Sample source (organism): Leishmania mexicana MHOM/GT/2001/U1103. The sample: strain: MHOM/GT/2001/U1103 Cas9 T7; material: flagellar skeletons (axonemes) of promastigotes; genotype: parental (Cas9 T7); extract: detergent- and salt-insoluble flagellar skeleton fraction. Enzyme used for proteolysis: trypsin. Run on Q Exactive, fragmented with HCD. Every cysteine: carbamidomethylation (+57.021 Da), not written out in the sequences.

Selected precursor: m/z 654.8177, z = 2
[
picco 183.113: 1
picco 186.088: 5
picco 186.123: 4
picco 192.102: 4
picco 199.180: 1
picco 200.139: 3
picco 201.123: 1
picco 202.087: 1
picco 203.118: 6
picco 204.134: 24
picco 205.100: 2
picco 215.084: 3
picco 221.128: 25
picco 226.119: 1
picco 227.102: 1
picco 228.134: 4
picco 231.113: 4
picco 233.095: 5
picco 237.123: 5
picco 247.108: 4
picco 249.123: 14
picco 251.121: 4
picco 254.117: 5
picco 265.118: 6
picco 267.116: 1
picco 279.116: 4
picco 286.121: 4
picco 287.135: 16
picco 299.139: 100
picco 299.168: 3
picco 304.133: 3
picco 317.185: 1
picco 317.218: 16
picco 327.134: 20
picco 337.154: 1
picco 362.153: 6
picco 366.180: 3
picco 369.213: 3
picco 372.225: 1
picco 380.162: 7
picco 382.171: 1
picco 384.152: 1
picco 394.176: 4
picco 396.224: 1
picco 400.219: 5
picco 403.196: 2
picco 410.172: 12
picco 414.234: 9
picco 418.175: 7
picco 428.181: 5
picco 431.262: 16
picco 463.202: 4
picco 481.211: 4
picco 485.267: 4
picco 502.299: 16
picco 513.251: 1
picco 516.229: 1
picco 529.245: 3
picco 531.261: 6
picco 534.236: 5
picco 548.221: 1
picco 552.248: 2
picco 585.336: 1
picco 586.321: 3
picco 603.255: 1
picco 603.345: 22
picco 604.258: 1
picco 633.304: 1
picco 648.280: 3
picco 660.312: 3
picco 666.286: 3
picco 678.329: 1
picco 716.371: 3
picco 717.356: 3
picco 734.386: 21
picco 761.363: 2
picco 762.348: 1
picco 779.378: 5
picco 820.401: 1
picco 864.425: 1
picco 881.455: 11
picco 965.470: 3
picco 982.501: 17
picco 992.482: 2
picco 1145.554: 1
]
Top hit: YYTFMTANLGK (99%)
Calculated mass: 1307.6220 Da
Precursor error: -0.9 ppm
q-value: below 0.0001
From protein: Uncharacterized protein (LMXM_36_5100, E9ATU4)
Residues: 932-942
Taxon: Leishmania mexicana
Precursor neutral mass: 1307.621 Da
Annotation: 186.088 [int. AN], 186.123 [y2-H2O], 200.139 [int. NL-CO], 204.134 [y2], 205.100 [int. MT-CO], 215.084 [int. MT-H2O], 221.128 [int. TF-CO], 228.134 [int. NL], 231.113 [int. TF-H2O], 233.095 [int. MT], 237.123 [int. YT-CO], 247.108 [int. YT-H2O], 249.123 [int. TF], 251.121 [int. FM-CO], 265.118 [int. YT], 279.116 [int. FM], 286.121 [int. MTA-H2O], 287.135 [int. TAN], 299.139 [a2], 304.133 [int. MTA], 317.218 [y3], 327.134 [b2], 362.153 [int. TFM-H2O], 380.162 [int. TFM], 400.219 [int. TANL], 410.172 [b3-H2O], 414.234 [y4-NH3], 418.175 [int. MTAN], 428.181 [b3], 431.262 [y4], 481.211 [int. TFMT], 485.267 [y5-NH3], 502.299 [y5], 585.336 [y6-H2O], 586.321 [y6-NH3], 603.345 [y6], 716.371 [y7-H2O], 717.356 [y7-NH3], 734.386 [y7], 864.425 [y8-NH3], 881.455 [y8], 965.470 [y9-NH3], 982.501 [y9]